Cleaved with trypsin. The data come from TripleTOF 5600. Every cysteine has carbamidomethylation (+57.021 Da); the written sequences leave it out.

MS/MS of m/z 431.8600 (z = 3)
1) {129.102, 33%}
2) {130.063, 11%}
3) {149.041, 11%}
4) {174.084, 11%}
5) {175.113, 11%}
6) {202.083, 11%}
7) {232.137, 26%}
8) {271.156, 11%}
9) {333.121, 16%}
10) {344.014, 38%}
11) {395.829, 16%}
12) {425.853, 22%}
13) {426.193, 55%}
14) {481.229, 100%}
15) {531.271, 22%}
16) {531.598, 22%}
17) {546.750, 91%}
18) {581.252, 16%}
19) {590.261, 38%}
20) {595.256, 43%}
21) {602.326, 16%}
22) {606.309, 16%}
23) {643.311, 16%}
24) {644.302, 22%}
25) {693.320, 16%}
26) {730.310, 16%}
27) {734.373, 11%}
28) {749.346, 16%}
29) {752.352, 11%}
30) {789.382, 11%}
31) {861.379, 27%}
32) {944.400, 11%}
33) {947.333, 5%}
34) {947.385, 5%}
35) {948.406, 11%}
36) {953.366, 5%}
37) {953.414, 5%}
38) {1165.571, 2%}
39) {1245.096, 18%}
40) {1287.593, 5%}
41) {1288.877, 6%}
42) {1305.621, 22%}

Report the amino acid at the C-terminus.
R = arginine.

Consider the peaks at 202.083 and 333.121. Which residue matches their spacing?
They sit 131.038 apart, and that matches methionine (M) (residue mass 131.040).

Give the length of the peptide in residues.
The peptide is 11 residues long.

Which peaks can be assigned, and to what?
  232.14 y2
  174.08 y3 2+
  481.23 y8 2+
  546.75 y9 2+
  590.26 y10 2+
  202.08 b2
  333.12 b3
  947.39 b8
  581.25 y10-H2O 2+
  425.85 precursor-H2O 3+
  426.19 precursor-NH3 3+

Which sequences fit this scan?
NSMMERPTDGR [99%]

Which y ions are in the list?
y2, y3, y8, y9 and y10.

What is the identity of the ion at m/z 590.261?
Peak at m/z 590.261, assigned y10 2+: the last 10 residues (SMMERPTDGR), charge 2+.